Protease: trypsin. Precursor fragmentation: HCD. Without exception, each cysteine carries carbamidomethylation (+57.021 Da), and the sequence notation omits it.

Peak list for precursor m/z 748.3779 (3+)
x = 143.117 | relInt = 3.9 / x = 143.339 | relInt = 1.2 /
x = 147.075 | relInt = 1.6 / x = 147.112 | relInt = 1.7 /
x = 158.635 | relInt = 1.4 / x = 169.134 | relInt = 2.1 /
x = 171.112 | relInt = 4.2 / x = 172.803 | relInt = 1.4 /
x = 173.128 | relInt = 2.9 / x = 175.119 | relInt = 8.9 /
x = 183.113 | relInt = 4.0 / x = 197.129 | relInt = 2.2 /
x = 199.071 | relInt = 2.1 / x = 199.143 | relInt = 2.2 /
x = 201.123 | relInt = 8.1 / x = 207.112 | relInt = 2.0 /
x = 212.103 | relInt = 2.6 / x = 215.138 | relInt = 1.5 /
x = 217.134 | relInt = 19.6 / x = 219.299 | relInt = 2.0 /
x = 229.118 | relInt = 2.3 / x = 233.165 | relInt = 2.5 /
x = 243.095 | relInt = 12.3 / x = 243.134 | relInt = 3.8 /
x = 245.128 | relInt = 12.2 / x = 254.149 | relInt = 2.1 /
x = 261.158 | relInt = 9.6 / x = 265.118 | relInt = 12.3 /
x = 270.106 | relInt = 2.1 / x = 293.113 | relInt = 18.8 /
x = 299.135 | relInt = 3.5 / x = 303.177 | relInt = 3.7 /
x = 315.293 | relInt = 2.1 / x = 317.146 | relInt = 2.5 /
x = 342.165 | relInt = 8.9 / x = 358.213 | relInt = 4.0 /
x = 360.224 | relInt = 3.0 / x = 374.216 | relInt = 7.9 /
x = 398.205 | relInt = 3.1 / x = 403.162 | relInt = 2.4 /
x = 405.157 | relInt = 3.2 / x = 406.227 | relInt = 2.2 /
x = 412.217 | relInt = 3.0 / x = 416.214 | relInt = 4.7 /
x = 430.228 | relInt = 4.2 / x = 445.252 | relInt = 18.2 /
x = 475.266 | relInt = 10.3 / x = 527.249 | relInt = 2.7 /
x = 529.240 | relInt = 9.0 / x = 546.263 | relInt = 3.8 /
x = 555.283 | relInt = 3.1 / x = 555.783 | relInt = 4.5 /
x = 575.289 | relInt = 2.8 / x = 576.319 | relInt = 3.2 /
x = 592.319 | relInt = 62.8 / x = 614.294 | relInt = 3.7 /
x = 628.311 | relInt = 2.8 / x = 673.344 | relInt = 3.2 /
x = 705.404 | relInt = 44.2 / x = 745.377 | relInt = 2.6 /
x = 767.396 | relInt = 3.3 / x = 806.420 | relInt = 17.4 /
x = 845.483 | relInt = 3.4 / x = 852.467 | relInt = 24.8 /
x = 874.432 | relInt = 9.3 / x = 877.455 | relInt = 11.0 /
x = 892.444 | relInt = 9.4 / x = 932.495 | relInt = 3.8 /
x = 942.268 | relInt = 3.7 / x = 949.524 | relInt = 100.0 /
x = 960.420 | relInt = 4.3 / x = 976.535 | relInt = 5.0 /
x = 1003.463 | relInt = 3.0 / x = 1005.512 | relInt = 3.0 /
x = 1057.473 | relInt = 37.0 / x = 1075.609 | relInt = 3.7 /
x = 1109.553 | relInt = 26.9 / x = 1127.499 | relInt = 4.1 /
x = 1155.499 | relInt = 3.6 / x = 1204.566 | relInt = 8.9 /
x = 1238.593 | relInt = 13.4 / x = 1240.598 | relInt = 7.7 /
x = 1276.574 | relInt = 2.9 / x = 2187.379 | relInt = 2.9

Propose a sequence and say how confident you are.
ISASAVESFLECPFIFAAQR, probability 99%

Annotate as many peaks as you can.
949.52 is y8; 592.32 is y5; 705.40 is y6; 1109.55 is y9; 852.47 is y7; 217.13 is int PF-CO; 445.25 is y4; 1238.59 is y10; 245.13 is int PF; 475.27 is y8 2+; 261.16 is int FL; 892.44 is b9; 874.43 is b9-H2O; 175.12 is y1; 201.12 is b2; 374.22 is y3; 171.11 is int AV; 430.23 is b5; 183.11 is b2-H2O; 358.21 is int PFI; 143.12 is int AV-CO; 243.13 is int LE; 932.50 is y8-NH3; 303.18 is y2; 405.16 is int CPF; 576.32 is int PFIFA; 555.28 is y9 2+; 412.22 is b5-H2O; 173.13 is a2; 1276.57 is b12-H2O; 575.29 is y5-NH3; 745.38 is b8; 233.17 is int FL-CO; 317.15 is int SASA; 403.16 is int LEC; 229.12 is int VE; 254.15 is b3-H2O; 215.14 is int LE-CO

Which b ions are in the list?
b2, b5, b8 and b9.

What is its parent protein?
Exonuclease (B9G79_03680, A0A1Z3ND36, Bdellovibrio bacteriovorus), residues 615 to 634.

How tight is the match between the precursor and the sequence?
The computed m/z is 748.3770; the error is therefore +1.2 ppm.